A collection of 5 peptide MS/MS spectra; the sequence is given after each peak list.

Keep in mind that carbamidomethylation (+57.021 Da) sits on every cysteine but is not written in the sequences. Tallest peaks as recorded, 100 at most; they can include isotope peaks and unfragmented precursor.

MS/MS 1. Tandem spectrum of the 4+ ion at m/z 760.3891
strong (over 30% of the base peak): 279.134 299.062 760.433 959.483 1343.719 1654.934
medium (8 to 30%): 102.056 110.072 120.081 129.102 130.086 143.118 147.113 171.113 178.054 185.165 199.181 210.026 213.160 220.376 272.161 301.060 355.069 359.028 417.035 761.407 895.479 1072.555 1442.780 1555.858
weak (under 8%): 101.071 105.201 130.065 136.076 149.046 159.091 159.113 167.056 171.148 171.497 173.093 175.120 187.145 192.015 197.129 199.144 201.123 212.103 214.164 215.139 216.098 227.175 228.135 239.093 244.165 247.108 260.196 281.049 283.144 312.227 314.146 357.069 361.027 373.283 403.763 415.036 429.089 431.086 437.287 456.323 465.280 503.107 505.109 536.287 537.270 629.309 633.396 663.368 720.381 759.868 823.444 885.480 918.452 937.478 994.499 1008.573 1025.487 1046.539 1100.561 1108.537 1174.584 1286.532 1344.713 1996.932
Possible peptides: {"VATPANWEDGDEVVIVPSLKDEEEIKR": "probable"}
Calculated mass: 3037.5244 Da
Intensity explained: 29%
Residues whose order the peaks leave open: V1-A2, P4-V13, P17-L19, D21-K26
Peaks accounted for: 102.056 imm(E), 143.118 a2, 159.091 imm(W), 171.113 b2, 175.120 y1, 244.165 a3, 272.161 b3, 312.227 int VVI, 536.287 b6-H2O, 537.270 b6-NH3, 663.368 y11-H2O++, 918.452 y7, 1046.539 y8, 1174.584 b22-NH3++, 1343.719 y11, 1344.713 y11 isotope, 1442.780 y12, 1555.858 y13, 1654.934 y14

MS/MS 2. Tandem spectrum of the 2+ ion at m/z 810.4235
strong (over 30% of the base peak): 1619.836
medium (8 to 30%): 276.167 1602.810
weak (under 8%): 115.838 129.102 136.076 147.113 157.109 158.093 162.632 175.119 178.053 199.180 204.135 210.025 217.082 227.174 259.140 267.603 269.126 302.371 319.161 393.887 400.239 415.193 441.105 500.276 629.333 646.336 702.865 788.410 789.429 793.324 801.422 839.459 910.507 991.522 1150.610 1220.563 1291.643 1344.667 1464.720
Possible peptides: {"REELTPIAFSAETR": "probable"}
Calculated mass: 1618.8315 Da
Intensity explained: 78%
Residues whose order the peaks leave open: R1-E3, L4-T5, P6-I7, F9-E12
Peaks accounted for: 157.109 y1-H2O, 158.093 y1-NH3, 175.119 y1, 259.140 y2-NH3, 269.126 b2-NH3, 276.167 y2, 415.193 b3, 629.333 b5, 801.422 p-H2O++, 839.459 b7, 910.507 b8, 991.522 y9, 1344.667 b12, 1619.836 p

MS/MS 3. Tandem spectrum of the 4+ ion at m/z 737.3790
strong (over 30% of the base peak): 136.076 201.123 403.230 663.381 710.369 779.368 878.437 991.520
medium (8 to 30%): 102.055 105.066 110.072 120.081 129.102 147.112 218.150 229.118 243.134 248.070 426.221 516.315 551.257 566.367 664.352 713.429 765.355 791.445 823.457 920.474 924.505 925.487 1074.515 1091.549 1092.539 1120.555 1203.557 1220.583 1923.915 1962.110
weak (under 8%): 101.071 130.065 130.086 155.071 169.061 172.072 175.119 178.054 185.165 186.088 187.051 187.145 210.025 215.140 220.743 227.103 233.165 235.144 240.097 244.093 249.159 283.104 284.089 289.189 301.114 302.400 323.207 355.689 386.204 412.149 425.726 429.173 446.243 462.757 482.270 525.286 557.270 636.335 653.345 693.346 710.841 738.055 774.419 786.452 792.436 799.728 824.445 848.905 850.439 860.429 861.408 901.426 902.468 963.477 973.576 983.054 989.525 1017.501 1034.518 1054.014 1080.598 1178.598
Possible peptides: {"DLYGFLHDQTLHLANQGVTIGQVHNR": "probable"}
Calculated mass: 2945.4896 Da
Intensity explained: 27%
Residues whose order the peaks leave open: D1-L2, Y3-Q16, H24-N25
Peaks accounted for: 101.071 imm(Q), 110.072 imm(H), 120.081 imm(F), 136.076 imm(Y), 175.119 y1, 201.123 a2, 229.118 b2, 355.689 y6++, 386.204 int QGVT, 426.221 y3, 462.757 y8++, 525.286 y4, 653.345 y5, 693.346 y6-NH3, 710.369 y6, 823.457 y7, 861.408 b15-NH3++, 924.505 y8, 1054.014 b19-NH3++, 1080.598 y10, 1923.915 b17

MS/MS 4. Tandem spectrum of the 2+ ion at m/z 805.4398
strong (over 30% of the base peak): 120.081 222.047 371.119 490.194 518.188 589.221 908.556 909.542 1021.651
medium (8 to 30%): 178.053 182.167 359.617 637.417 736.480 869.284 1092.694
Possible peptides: {"(pyro)-QSDGFAITAVHLVLR": "probable"}
Calculated mass: 1608.8624 Da
Intensity explained: 77%
Residues whose order the peaks leave open: Q1-G4, T8-A9, H11-R15
Peaks accounted for: 120.081 imm(F), 371.119 b4, 490.194 a5, 518.188 b5, 589.221 b6, 637.417 y5, 736.480 y6, 908.556 y8, 1021.651 y9, 1092.694 y10

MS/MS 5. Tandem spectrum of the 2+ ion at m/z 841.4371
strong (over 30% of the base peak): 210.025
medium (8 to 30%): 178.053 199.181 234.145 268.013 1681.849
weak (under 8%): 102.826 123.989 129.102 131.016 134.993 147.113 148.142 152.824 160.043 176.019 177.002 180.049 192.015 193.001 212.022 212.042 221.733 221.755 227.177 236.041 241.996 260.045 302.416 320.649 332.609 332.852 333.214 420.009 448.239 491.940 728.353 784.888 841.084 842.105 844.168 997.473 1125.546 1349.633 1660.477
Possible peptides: {"LIGSGEKDSVTFDVSK": "probable"}
Calculated mass: 1680.8570 Da
Intensity explained: 21%
Residues whose order the peaks leave open: G3-K7, D8-F12
Peaks accounted for: 129.102 y1-H2O, 147.113 y1, 199.181 a2, 227.177 b2, 234.145 y2, 333.214 y3, 448.239 y4, 728.353 y14++, 784.888 y15++, 997.473 y9, 1349.633 b13

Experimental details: Proteins were subjected to digestion with trypsin. Instrument of acquisition: Orbitrap Fusion. Fragment m/z values are singly charged equivalents where a charge could be assigned, and as recorded otherwise.